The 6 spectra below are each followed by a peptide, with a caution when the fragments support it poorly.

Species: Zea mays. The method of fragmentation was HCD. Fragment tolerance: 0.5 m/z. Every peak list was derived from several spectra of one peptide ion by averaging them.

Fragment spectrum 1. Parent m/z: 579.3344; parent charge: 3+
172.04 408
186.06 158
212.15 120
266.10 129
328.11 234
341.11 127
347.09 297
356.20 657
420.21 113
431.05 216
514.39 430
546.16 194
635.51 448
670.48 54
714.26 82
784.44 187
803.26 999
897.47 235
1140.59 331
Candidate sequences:
1. VNGVPIELLRPEMLR	60%
Annotation: 186.06 -> a2, 514.39 -> y8++, 546.16 -> b10++, 635.51 -> y10++, 784.44 -> y6-NH3, 897.47 -> y7-NH3

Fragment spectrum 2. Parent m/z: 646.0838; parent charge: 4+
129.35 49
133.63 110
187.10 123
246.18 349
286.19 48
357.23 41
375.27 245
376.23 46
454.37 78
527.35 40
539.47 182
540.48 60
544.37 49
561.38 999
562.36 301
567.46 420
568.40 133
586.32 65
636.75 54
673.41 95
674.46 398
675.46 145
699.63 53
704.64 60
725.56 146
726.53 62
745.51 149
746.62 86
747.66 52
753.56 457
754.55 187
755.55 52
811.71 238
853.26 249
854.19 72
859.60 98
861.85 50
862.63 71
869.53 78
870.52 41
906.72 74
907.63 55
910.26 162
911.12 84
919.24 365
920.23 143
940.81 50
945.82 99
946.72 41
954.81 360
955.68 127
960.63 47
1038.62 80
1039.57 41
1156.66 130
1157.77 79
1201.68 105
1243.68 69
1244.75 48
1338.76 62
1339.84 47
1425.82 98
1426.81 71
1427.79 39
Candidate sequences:
1. RPLSLWPGMYHSPVTNALWEAR	99%
Mods: none
Annotation: 246.18 -> y2, 357.23 -> y3-H2O, 375.27 -> y3, 376.23 -> y3 iso1, 454.37 -> b4, 539.47 -> a5, 544.37 -> y4-NH3, 561.38 -> y4, 562.36 -> y4 iso1, 567.46 -> b5, 568.40 -> b5 iso1, 674.46 -> y5, 675.46 -> y5 iso1, 725.56 -> a6, 745.51 -> y6, 746.62 -> y6 iso1, 753.56 -> b6, 754.55 -> b6 iso1, 811.71 -> b14++, 853.26 -> b15-H2O++, 859.60 -> y7, 907.63 -> b8, 910.26 -> b16-H2O++, 919.24 -> b16++, 945.82 -> b17-H2O++, 954.81 -> b17++, 960.63 -> y8, 1038.62 -> b9, 1039.57 -> b9 iso1, 1156.66 -> y10, 1157.77 -> y10 iso1, 1201.68 -> b10, 1243.68 -> y11, 1244.75 -> y11 iso1, 1338.76 -> b11, 1339.84 -> b11 iso1, 1425.82 -> b12, 1426.81 -> b12 iso1

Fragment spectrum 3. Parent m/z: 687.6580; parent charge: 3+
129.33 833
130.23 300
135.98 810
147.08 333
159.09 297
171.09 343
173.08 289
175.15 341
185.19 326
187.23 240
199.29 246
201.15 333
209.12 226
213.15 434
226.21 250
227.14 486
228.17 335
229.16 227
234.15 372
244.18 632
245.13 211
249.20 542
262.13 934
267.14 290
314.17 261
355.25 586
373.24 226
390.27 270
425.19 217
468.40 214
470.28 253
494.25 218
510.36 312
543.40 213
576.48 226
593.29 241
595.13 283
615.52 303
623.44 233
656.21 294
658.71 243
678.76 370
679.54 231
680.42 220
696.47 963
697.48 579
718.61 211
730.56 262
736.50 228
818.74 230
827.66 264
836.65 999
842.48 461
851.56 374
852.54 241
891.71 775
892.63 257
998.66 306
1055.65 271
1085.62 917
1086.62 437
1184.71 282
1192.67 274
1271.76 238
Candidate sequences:
1. TC[Carbamidomethyl]QPDTSSVSFDLLHEPK	99%
Mods: carbamidomethylation on C2
Annotation: 147.08 -> y1, 187.23 -> y3++, 226.21 -> y2-H2O, 234.15 -> a2, 244.18 -> y2, 262.13 -> b2, 373.24 -> y3, 390.27 -> b3, 470.28 -> b4-NH3, 510.36 -> y4, 543.40 -> y9++, 593.29 -> y10++, 623.44 -> y5, 730.56 -> y13++, 736.50 -> y6, 827.66 -> y15-H2O++, 836.65 -> y15++, 851.56 -> y7, 852.54 -> y7 iso1, 998.66 -> y8, 1085.62 -> y9, 1086.62 -> y9 iso1, 1184.71 -> y10, 1271.76 -> y11

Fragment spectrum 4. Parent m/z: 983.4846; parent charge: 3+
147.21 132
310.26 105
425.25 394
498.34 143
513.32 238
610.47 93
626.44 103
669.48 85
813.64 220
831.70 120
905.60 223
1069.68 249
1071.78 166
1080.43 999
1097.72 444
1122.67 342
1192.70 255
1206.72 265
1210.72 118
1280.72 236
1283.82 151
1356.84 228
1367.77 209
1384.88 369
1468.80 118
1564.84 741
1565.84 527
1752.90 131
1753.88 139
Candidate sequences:
1. RVVC[Carbamidomethyl]LAINNGVSTPGMSASLAYFDSYR	60%
Annotation: 425.25 -> y3, 498.34 -> b4-NH3, 610.47 -> b5-H2O, 669.48 -> y5-H2O, 905.60 -> b18-H2O++, 1097.72 -> b10, 1122.67 -> b22-H2O++, 1192.70 -> y10, 1283.82 -> b12, 1356.84 -> a13, 1384.88 -> b13, 1564.84 -> y14, 1565.84 -> y14 iso1, 1752.90 -> y16, 1753.88 -> y16 iso1

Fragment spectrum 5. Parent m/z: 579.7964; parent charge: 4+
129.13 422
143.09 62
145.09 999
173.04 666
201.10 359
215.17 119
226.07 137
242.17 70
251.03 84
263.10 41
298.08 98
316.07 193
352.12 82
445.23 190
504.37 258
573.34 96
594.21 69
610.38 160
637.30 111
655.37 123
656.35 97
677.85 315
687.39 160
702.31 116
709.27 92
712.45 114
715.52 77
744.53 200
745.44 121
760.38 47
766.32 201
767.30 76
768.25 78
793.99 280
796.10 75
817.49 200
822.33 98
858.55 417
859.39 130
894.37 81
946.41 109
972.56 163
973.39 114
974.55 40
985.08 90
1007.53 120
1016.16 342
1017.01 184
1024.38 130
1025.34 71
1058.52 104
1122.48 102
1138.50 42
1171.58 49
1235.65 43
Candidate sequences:
1. TAISDIEVDHIDLKEETM[Oxidation]LK	99%
Mods: oxidation on M18
Annotation: 129.13 -> y1-H2O, 145.09 -> a2, 173.04 -> b2, 242.17 -> y2-H2O, 504.37 -> y8++, 637.30 -> y5, 655.37 -> b12++, 677.85 -> y17+++, 702.31 -> a7, 715.52 -> y18+++, 744.53 -> y12++, 766.32 -> y6, 767.30 -> y6 iso1, 793.99 -> y13++, 858.55 -> y14++, 894.37 -> y7, 946.41 -> b17-H2O++, 972.56 -> y16++, 1007.53 -> y8, 1016.16 -> y17++, 1122.48 -> y9, 1235.65 -> y10

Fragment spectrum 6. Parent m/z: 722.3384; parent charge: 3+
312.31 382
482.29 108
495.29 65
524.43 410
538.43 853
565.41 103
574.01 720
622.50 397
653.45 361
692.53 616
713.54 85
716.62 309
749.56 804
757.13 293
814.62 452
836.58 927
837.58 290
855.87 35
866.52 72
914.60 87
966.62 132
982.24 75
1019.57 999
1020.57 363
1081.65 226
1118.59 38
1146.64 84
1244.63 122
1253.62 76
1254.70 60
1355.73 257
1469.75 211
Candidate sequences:
1. RRNPGDDTYAPGPDDTVYR	90%
Mods: none
Annotation: 524.43 -> b4, 538.43 -> y4, 574.01 -> b10++, 622.50 -> b11++, 653.45 -> y5, 716.62 -> prec-H2O+++, 757.13 -> b14++, 814.62 -> b15++, 855.87 -> b16-H2O++, 914.60 -> b17++, 1019.57 -> y9, 1020.57 -> y9 iso1, 1118.59 -> a10, 1146.64 -> b10, 1253.62 -> y11, 1254.70 -> y11 iso1, 1469.75 -> y13